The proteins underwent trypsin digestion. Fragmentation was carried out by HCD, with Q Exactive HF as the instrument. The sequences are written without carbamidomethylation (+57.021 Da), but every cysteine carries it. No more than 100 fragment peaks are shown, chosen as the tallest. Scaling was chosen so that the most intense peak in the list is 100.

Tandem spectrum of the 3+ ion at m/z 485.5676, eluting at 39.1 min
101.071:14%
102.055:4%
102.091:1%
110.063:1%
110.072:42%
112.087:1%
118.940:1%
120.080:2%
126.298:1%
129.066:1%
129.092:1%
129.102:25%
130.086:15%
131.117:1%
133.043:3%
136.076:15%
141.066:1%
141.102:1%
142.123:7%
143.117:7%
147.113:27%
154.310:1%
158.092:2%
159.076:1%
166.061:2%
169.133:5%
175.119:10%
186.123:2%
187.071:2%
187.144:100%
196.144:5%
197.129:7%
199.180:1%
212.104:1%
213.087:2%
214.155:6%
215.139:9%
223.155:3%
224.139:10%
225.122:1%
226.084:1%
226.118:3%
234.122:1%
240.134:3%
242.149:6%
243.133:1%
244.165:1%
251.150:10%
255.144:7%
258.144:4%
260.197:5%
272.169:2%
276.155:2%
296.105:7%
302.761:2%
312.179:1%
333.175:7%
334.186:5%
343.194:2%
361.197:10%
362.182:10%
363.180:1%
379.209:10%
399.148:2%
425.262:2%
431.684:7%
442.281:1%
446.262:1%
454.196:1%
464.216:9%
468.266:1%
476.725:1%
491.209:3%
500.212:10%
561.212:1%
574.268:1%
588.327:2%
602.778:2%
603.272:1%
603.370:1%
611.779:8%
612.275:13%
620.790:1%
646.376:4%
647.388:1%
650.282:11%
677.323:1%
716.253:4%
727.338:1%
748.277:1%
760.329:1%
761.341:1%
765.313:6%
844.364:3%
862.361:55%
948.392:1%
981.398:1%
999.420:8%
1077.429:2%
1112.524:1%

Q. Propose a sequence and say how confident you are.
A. TIQLHPDGEMGEK
Confidence: 0.99

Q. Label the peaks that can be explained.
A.
m/z 101.07: imm Q
m/z 102.06: imm E
m/z 110.07: imm H
m/z 129.10: y1-18
m/z 130.09: y1-17
m/z 147.11: y1
m/z 159.08: internal GE-28
m/z 187.07: internal GE
m/z 187.14: a2
m/z 197.13: b2-18
m/z 213.09: internal PD
m/z 214.16: internal IQ-28
m/z 215.14: b2
m/z 223.16: internal LH-28
m/z 242.15: internal IQ
m/z 251.15: internal LH
m/z 258.14: y2-18
m/z 276.16: y2
m/z 333.18: y3
m/z 343.19: b3
m/z 379.21: internal QLH
m/z 399.15: internal PDGE
m/z 431.68: y8^2+
m/z 464.22: y4
m/z 491.21: y9-18^2+
m/z 500.21: y9^2+
m/z 611.78: y11-18^2+
m/z 612.28: y11-17^2+
m/z 620.79: y11^2+
m/z 650.28: y6
m/z 677.32: y12^2+
m/z 748.28: y7-17
m/z 765.31: y7
m/z 862.36: y8
m/z 981.40: y9-18
m/z 999.42: y9

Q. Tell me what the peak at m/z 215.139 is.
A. The peak at m/z 215.139 is b2: the first 2 residues (TI), charge 1+.

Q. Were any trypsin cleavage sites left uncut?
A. Zero missed sites.

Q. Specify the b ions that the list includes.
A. b2 and b3.

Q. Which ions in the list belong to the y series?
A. y1, y2, y3, y4, y6, y7, y8, y9, y11 and y12.